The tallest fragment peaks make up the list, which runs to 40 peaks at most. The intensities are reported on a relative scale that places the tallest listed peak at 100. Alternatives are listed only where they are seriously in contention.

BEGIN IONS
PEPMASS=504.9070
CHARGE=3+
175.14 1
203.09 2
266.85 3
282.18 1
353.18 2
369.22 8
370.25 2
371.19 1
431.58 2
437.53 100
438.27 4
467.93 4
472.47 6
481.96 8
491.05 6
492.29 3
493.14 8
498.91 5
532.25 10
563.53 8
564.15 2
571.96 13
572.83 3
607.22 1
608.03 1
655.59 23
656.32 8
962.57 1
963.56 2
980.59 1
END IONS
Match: DSPAN(+0.98)ASHSLYPPR
Conf.: 75%
Runners-up: none of these - 25%
Matched peaks:
* 203.09 = b2
* 266.85 = y4²⁺
* 369.22 = y3
* 370.25 = y3 13C
* 437.53 = y12³⁺
* 491.05 = b10²⁺
* 498.91 = parent-H2O³⁺
* 532.25 = y4
* 571.96 = y10²⁺
* 655.59 = y12²⁺

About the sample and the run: Organism(s): Arabidopsis thaliana. Cleavage enzyme: trypsin. Acquisition instrument: LTQ Orbitrap Velos. Fragments were measured at unit resolution, so match them within 0.5 m/z.